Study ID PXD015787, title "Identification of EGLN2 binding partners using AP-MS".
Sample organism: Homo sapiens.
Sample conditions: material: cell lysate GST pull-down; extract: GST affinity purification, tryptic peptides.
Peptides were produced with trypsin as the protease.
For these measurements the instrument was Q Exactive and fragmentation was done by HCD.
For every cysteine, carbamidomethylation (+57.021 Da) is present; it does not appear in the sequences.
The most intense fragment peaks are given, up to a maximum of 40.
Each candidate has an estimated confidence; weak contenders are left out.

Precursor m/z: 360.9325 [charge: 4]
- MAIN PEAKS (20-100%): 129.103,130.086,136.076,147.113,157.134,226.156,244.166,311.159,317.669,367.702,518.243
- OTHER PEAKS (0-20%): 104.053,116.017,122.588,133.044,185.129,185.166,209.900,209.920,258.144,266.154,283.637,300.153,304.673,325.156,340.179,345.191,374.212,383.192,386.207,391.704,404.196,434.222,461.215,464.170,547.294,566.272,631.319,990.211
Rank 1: IADKHNMLGGCPK (prob. 99%)
PTMs: only the fixed ones
Chemical formula: C60H101N19O18S2
Monoisotopic mass: 1439.7013 Da
Precursor error: -0.3 ppm
Share of listed intensity explained: 64%
Bonds covered: 9 of 12
Protein: Glutathione S-transferase class-mu 26 kDa isozyme (P08515)
Protein's organism: Schistosoma japonicum
Termini: one end was not made by the enzyme
Order taken from the database: I1-A2, K4-N6
Peak identities:
m/z 104.053: immonium M
m/z 122.588: y2(2+)
m/z 129.103: y1-H2O
m/z 130.086: y1-NH3
m/z 133.044: immonium C(cam)
m/z 147.113: y1
m/z 157.134: a2
m/z 185.129: b2
m/z 226.156: y2-H2O
m/z 244.166: y2
m/z 300.153: b3
m/z 340.179: b6(2+)
m/z 404.196: y3
m/z 461.215: y4
m/z 518.243: y5
m/z 547.294: b5-H2O
m/z 631.319: y6